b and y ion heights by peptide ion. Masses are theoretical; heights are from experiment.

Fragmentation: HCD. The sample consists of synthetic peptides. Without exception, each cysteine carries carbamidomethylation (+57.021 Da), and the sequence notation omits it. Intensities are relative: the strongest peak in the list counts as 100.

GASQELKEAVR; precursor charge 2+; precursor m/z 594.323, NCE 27
{129.066, 11%} [b2] {175.119, 29%} [y1] {216.098, 20%} [b3] {274.187, 6%} [y2]
{344.156, 3%} [b4] {345.224, 25%} [y3] {422.748, 4%} [y7 2+] {473.199, 14%} [b5]
{474.267, 33%} [y4] {486.777, 20%} [y8 2+] {530.293, 100%} [y9 2+] {565.812, 17%} [y10 2+]
{602.362, 51%} [y5] {715.446, 45%} [y6] {843.421, 11%} [b8] {844.489, 43%} [y7]
{914.458, 4%} [b9] {972.547, 13%} [y8] {1013.526, 13%} [b10] {1059.579, 9%} [y9]

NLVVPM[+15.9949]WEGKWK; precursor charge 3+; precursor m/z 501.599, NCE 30
{147.113, 4%} [y1] {228.134, 11%} [b2] {327.203, 5%} [b3] {333.192, 4%} [y2]
{490.737, 2%} [y7 2+] {518.309, 6%} [y4] {539.263, 100%} [y8 2+] {588.797, 22%} [y9 2+]
{638.331, 4%} [y10 2+] {647.351, 3%} [y5] {833.430, 10%} [y6] {980.466, 3%} [y7]
{1077.519, 16%} [y8]

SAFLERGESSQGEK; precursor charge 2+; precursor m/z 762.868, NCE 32
{147.113, 100%} [y1] {159.076, 22%} [b2] {276.155, 28%} [y2] {306.145, 55%} [b3]
{333.177, 96%} [y3] {461.235, 14%} [y4] {489.238, 21%} [b9 2+] {548.271, 23%} [b5]
{610.299, 18%} [y11 2+] {635.299, 46%} [y6] {683.833, 45%} [y12 2+] {704.373, 34%} [b6]
{821.364, 13%} [y8] {890.437, 46%} [b8] {977.465, 52%} [y9] {1064.501, 35%} [b10]
{1106.507, 21%} [y10] {1192.559, 75%} [b11] {1219.591, 25%} [y11] {1249.581, 42%} [b12]
{1378.623, 82%} [b13]

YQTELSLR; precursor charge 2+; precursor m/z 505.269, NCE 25
{175.119, 3%} [y1] {288.203, 2%} [y2] {292.129, 48%} [b2] {375.235, 9%} [y3]
{393.177, 4%} [b3] {423.738, 5%} [y7 2+] {488.319, 12%} [y4] {522.219, 1%} [b4]
{617.362, 14%} [y5] {718.409, 100%} [y6] {846.468, 5%} [y7]

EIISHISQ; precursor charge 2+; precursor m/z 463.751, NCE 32
{147.076, 74%} [y1] {234.108, 38%} [y2] {243.134, 27%} [b2] {342.687, 14%} [y6 2+]
{347.193, 15%} [y3] {484.251, 25%} [y4] {571.283, 100%} [y5] {684.367, 75%} [y6]

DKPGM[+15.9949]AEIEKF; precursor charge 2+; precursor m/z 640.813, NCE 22
{244.129, 56%} [b2] {294.181, 22%} [y2] {519.252, 78%} [y9 2+] {558.274, 44%} [b10 2+]
{583.300, 67%} [y10 2+] {858.403, 11%} [b8] {987.445, 33%} [b9] {1037.497, 100%} [y9]

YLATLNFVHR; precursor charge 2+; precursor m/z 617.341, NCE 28
{175.119, 15%} [y1] {277.155, 75%} [b2] {312.178, 17%} [y2] {336.682, 1%} [y5 2+]
{348.192, 19%} [b3] {393.224, 5%} [y6 2+] {411.246, 11%} [y3] {443.748, 14%} [y7 2+]
{449.239, 11%} [b4] {479.267, 57%} [y8 2+] {535.809, 23%} [y9 2+] {558.315, 15%} [y4]
{562.324, 2%} [b5] {672.358, 46%} [y5] {785.442, 29%} [y6] {823.435, 1%} [b7]
{886.489, 45%} [y7] {957.526, 100%} [y8] {1059.562, 3%} [b9] {1070.611, 4%} [y9]

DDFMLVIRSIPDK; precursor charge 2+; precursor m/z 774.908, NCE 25
{147.113, 15%} [y1] {231.061, 3%} [b2] {262.140, 1%} [y2] {359.193, 100%} [y3]
{378.130, 23%} [b3] {472.277, 1%} [y4] {509.170, 15%} [b4] {520.827, 3%} [y9 2+]
{559.309, 3%} [y5] {586.347, 11%} [y10 2+] {622.254, 11%} [b5] {659.881, 38%} [y11 2+]
{715.410, 11%} [y6] {717.395, 19%} [y12 2+] {721.323, 11%} [b6] {828.494, 20%} [y7]
{834.407, 1%} [b7] {927.562, 26%} [y8] {990.508, 7%} [b8] {1040.646, 22%} [y9]
{1077.540, 3%} [b9] {1171.687, 7%} [y10] {1190.624, 97%} [b10] {1402.703, 11%} [b12]

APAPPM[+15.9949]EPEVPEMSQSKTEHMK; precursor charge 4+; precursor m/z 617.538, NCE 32
{147.113, 11%} [y1] {169.097, 9%} [b2] {240.134, 5%} [b3] {278.153, 11%} [y2]
{337.187, 7%} [b4] {415.212, 8%} [y3] {434.240, 5%} [b5] {478.223, 55%} [y12 3+]
{538.264, 5%} [y9 2+] {581.275, 10%} [b6] {603.784, 19%} [y10 2+] {645.302, 9%} [y5]
{668.305, 19%} [y11 2+] {710.318, 30%} [b7] {716.832, 100%} [y12 2+] {766.366, 8%} [y13 2+]
{773.397, 7%} [y6] {807.371, 3%} [b8] {830.887, 2%} [y14 2+] {860.429, 12%} [y7]
{879.413, 4%} [y15 2+] {936.413, 51%} [b9] {988.488, 3%} [y8] {1035.482, 11%} [b10]
{1075.520, 8%} [y9] {1206.561, 8%} [y10] {1432.656, 5%} [y12]

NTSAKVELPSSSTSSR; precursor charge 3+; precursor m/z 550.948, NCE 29
{175.119, 3%} [y1] {216.098, 18%} [b2] {262.151, 2%} [y2] {303.130, 2%} [b3]
{349.183, 8%} [y3] {365.690, 3%} [b7 2+] {374.167, 2%} [b4] {404.693, 100%} [y8 2+]
{422.232, 2%} [b8 2+] {450.231, 19%} [y4] {461.235, 4%} [y9 2+] {470.759, 2%} [b9 2+]
{502.262, 2%} [b5] {514.275, 2%} [b10 2+] {537.263, 26%} [y5] {601.330, 5%} [b6]
{624.295, 43%} [y6] {639.338, 4%} [y12 2+] {674.857, 4%} [y13 2+] {695.346, 5%} [b14 2+]
{711.327, 54%} [y7] {718.373, 19%} [y14 2+] {730.373, 31%} [b7] {768.897, 5%} [y15 2+]
{808.380, 71%} [y8] {843.457, 38%} [b8] {921.464, 5%} [y9] {1027.542, 2%} [b10]
{1050.506, 6%} [y10] {1149.575, 4%} [y11]